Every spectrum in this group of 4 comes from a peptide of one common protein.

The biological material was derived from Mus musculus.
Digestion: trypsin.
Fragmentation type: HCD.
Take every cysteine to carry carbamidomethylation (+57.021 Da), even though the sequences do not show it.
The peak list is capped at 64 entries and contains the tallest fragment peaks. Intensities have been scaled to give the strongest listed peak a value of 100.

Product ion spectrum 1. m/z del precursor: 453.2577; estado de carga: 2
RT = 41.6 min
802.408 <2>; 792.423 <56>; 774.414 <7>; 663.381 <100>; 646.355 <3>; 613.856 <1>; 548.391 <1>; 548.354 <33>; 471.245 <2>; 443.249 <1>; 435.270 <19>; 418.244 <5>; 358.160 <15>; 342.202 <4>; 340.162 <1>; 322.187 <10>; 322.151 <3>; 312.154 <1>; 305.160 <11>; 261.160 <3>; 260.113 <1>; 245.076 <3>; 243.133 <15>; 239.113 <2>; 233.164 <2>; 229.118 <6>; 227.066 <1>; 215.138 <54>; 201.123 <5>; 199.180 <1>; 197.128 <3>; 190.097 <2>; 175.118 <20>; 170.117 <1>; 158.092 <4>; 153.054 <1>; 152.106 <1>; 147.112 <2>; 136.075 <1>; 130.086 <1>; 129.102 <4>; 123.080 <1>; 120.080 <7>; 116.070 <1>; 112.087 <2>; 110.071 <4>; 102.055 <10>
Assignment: LEDILFR (99%)
Fragment matches: 102.055 = imm. E, 112.087 = imm. R-NH3, 120.080 = imm. F, 158.092 = y1-NH3, 175.118 = y1, 201.123 = DI-CO internal, 215.138 = a2, 227.066 = ED-H2O internal, 229.118 = DI internal, 233.164 = LF-CO internal, 243.133 = b2, 245.076 = ED internal, 261.160 = LF internal, 305.160 = y2-NH3, 322.187 = y2, 342.202 = DIL internal, 358.160 = b3, 418.244 = y3-NH3, 435.270 = y3, 443.249 = a4, 471.245 = b4, 548.354 = y4, 646.355 = y5-NH3, 663.381 = y5, 774.414 = y6-H2O, 792.423 = y6

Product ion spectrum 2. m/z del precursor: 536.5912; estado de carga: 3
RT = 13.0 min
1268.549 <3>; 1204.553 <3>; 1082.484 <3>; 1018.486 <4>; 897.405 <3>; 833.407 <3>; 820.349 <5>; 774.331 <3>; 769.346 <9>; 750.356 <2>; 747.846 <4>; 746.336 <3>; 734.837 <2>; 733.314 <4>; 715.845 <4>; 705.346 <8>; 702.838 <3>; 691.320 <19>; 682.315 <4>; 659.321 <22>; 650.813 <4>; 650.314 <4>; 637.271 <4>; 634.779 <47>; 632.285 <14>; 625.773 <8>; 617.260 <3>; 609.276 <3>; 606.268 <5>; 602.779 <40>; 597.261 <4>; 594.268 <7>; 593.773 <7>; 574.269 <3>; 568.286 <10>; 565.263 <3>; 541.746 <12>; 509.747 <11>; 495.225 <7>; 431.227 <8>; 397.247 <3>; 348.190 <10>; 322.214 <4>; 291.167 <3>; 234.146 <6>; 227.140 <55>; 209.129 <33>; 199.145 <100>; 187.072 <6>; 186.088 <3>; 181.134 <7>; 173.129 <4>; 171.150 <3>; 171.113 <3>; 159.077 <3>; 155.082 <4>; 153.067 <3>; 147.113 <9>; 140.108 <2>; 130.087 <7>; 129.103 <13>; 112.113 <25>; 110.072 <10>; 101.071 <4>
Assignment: (+26)-LSIGEGQQHHM(ox)GGSK (85%)
Fragment matches: 101.071 = imm. Q, 110.072 = imm. H, 112.113 = a1, 129.103 = y1-H2O, 130.087 = y1-NH3, 140.108 = b1, 147.113 = y1, 159.077 = GE-CO internal, 171.113 = IG internal, 186.088 = GQ internal, 187.072 = GE internal, 199.145 = a2, 209.129 = b2-H2O, 227.140 = b2, 234.146 = y2, 291.167 = y3, 322.214 = b3-H2O, 348.190 = y4, 397.247 = b4, 431.227 = y5-CH4SO, 495.225 = y5, 509.747 = y10-CH4SO++, 541.746 = y10++, 568.286 = y6-CH4SO, 574.269 = y11-CH4SO++, 597.261 = y11-H2O++, 602.779 = y12-CH4SO++, 606.268 = y11++, 625.773 = y12-H2O++, 632.285 = y6, 634.779 = y12++, 659.321 = y13-CH4SO++, 682.315 = y13-H2O++, 691.320 = y13++, 702.838 = y14-CH4SO++, 705.346 = y7-CH4SO, 734.837 = y14++, 769.346 = y7, 833.407 = y8-CH4SO, 897.405 = y8, 1018.486 = y10-CH4SO, 1082.484 = y10, 1204.553 = y12-CH4SO, 1268.549 = y12

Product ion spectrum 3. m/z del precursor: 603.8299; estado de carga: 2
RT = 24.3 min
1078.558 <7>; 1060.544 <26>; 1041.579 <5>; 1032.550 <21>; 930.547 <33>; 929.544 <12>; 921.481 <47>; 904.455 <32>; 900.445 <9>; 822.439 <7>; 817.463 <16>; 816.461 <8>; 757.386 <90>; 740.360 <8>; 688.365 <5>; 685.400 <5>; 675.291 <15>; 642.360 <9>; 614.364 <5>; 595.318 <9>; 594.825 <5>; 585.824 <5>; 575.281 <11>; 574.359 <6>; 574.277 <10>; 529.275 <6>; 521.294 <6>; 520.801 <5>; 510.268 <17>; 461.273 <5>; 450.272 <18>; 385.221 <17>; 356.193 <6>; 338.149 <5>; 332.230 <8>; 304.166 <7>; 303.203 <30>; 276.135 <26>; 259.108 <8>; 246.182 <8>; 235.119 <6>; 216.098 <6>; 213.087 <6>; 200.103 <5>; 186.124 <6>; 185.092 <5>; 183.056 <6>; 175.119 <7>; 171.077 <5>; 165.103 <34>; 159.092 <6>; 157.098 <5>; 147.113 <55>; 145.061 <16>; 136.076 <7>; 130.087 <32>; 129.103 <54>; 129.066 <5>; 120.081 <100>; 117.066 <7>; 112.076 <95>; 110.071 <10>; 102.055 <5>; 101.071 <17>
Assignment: RIDGSLDFK(fo)K (90%)
Fragment matches: 117.066 = GS-CO internal, 120.081 = imm. F, 129.103 = y1-H2O, 130.087 = y1-NH3, 145.061 = GS internal, 147.113 = y1, 303.203 = y2, 304.166 = FK(fo) internal, 385.221 = b3, 450.272 = y3, 529.275 = b5, 594.825 = parent-H2O++, 595.318 = parent-NH3++, 614.364 = a6, 642.360 = b6, 740.360 = b7-NH3, 757.386 = b7, 822.439 = y7, 904.455 = b8, 1032.550 = a9, 1060.544 = b9

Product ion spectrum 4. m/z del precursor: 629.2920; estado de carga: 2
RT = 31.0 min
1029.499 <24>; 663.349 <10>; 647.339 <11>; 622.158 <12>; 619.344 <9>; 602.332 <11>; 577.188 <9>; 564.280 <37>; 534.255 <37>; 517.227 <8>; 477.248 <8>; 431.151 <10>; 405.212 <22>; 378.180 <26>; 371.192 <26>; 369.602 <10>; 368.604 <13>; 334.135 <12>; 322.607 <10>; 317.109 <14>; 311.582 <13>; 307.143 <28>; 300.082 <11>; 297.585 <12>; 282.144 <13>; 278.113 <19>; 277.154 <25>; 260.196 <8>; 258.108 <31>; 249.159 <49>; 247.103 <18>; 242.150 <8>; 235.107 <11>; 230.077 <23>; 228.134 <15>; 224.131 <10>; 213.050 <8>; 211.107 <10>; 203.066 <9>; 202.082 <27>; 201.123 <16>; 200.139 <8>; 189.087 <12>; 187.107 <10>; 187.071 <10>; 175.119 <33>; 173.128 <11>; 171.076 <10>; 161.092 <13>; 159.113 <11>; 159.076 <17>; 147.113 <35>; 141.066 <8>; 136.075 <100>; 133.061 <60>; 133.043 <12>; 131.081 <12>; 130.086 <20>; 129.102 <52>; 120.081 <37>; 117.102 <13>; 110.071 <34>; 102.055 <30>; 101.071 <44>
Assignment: YLQEIYNSNN (99%)
Fragment matches: 101.071 = imm. Q, 102.055 = imm. E, 133.061 = y1, 136.075 = imm. Y, 230.077 = y2-NH3, 247.103 = y2, 249.159 = a2, 277.154 = b2, 317.109 = y3-NH3, 334.135 = y3, 371.192 = LQE internal, 405.212 = b3, 431.151 = y4-NH3, 517.227 = b4-NH3, 534.255 = b4, 619.344 = a5, 647.339 = b5

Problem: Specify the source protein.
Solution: Fibrinogen gamma chain (Fgg, Q8VCM7).

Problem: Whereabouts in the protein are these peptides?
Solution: LEDILFR (68-74), YLQEIYNSNN (134-143), RIDGSLDFKK (222-231), LSIGEGQQHHMGGSK (417-431).

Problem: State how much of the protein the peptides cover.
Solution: Covered residues: 42/436 (10%).